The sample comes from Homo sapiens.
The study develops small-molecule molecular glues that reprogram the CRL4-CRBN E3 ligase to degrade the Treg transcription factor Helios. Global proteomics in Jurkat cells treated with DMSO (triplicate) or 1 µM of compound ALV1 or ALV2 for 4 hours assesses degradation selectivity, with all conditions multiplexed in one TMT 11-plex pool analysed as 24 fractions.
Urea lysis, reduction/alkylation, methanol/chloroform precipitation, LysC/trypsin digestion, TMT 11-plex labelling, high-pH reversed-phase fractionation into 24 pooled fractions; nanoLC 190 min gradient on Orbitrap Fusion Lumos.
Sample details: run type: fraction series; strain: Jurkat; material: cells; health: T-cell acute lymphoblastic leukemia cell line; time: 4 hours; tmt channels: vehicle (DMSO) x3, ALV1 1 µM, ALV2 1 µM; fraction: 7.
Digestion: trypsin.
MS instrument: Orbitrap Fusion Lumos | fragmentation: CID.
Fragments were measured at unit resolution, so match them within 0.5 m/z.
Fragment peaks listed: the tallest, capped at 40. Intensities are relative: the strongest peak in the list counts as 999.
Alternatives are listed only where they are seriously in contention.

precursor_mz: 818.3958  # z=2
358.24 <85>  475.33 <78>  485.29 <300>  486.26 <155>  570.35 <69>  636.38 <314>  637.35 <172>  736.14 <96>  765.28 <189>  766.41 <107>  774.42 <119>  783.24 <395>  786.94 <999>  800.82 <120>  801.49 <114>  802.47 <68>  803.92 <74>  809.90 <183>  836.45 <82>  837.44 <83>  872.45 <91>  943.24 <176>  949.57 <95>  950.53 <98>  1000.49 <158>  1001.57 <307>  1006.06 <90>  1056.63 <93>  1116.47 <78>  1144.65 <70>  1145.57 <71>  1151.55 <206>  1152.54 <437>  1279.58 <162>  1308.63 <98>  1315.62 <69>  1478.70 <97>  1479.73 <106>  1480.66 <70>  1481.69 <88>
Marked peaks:
485.29: y3 +YFR
1000.49: y8
358.24: b1 +(tmt)-Q
636.38: b3 +YD
765.28: b4 +E
836.45: b5 +A
949.57: b6 +I
1151.55: b8 +SD
637.35: b3 M+1
766.41: b4 M+1
Putative peptide: (tmt)-QYDEAISDYFR
How sure: 99%
Chemical formula: C71[13C]4H107N16[15N]O24
Precursor mass error: -0.5 ppm
Bonds covered: 6 of 10
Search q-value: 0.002
Organism: Homo sapiens
Neutral mass: 1634.777 Da
Specificity: one end was not made by the enzyme